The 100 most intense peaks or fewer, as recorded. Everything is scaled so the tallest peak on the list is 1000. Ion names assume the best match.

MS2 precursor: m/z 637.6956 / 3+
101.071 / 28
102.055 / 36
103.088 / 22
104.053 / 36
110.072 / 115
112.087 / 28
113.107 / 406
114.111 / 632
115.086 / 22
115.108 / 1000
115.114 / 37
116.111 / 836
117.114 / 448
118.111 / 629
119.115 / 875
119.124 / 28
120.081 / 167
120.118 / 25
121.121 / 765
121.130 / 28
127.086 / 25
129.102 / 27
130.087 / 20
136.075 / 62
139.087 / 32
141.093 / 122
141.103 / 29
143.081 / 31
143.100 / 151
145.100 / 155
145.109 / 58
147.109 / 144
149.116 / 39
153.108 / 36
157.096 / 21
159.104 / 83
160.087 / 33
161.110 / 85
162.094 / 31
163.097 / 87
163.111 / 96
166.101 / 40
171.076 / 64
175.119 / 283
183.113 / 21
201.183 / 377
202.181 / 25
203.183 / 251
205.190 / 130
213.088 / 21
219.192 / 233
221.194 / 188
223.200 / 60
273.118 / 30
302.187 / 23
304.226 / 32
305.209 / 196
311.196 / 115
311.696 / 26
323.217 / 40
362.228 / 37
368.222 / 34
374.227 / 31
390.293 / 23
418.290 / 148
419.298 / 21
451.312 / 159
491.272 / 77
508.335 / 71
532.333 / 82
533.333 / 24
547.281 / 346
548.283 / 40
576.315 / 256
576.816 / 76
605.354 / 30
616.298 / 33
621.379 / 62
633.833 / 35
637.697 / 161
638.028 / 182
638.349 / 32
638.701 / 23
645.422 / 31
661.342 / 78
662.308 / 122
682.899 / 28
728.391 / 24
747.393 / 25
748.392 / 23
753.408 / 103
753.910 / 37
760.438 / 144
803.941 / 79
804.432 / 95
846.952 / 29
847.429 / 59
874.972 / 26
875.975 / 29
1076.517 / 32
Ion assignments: immonium R-NH3 at 112.087 | tag reporter at 113.107 | tag reporter at 114.111 | tag reporter at 115.108 | tag reporter at 115.114 | tag reporter at 116.111 | tag reporter at 117.114 | tag reporter at 118.111 | tag reporter at 119.115 | tag reporter at 120.118 | tag reporter at 121.121 | y1 at 175.119 | y2-NH3 at 273.118 | tag ion at 305.209 | a1 at 390.293 | b1 at 418.290 | b2 at 532.333 | b2 iso1 at 533.333 | y5 at 547.281 | y5 iso1 at 548.283 | y8²⁺ at 576.315 | y8²⁺ iso1 at 576.816 | internal N(deam)GK(itraq8) at 605.354 | y9²⁺ at 633.833 | p³⁺ at 637.697 | p³⁺ iso1 at 638.028 | b3 at 645.422 | y6 at 662.308 | b7²⁺ at 682.899 | y11²⁺ at 747.393 | b4 at 760.438
Likeliest peptide: (itraq8)-INLN(deam)GK(itraq8)DGSIDR
Match confidence: 99%
Modifications: an iTRAQ 8-plex tag on the N-terminus, deamidation on N4 and an iTRAQ 8-plex tag on K6
Elemental formula: C67[13C]14H139N23[15N]2O27
Measured neutral mass: 1910.065 Da
Residues the ladder does not order: G5-K6, G8-D11

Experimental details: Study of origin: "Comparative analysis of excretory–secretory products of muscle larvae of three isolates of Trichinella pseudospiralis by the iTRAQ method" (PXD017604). The sample was sourced from Trichinella pseudospiralis. ES proteins digested enzymatically, labelled with iTRAQ (113/117 USA, 114/118 AUS, 115/119 RUS), pooled and fractionated; LC-MS/MS on Q Exactive. Sample details: material: excretory-secretory products of muscle larvae; time: muscle larva stage; isolates mixed: USA, Australia, Russia (2 channels each). Proteins were proteolysed with trypsin. These spectra were measured on Q Exactive.